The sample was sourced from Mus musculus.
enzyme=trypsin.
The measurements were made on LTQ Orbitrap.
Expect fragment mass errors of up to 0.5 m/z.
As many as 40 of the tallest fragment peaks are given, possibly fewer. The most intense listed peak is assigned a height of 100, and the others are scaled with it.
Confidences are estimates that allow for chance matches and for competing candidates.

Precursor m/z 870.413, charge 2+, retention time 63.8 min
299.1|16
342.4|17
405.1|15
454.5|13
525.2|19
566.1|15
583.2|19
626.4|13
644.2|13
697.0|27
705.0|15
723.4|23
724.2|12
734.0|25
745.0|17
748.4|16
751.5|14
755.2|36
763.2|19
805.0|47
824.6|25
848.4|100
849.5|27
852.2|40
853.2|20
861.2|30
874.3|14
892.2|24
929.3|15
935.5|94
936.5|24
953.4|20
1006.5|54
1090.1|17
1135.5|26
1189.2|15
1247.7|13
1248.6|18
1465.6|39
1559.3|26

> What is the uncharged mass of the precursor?
By the relation M = (m/z − 1.00728) × 2, M is 1738.811 Da.

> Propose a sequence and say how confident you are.
NC[Carbamidomethyl]GC[Carbamidomethyl]LEASPSLEQLR[Label:13C(6)] [0.99]

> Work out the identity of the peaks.
405.1 y3-NH3
705.0 y12(2+)
751.5 y6
848.4 y7
849.5 y7 13C
861.2 p-H2O(2+)
892.2 b8
935.5 y8
936.5 y8 13C
1006.5 y9
1135.5 y10
1248.6 y11
1465.6 y13

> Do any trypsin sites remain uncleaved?
No missed cleavages.

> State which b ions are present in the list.
b8.

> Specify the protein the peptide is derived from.
Arginine--tRNA ligase, cytoplasmic (Rars1, Q9D0I9), residues 31 to 45.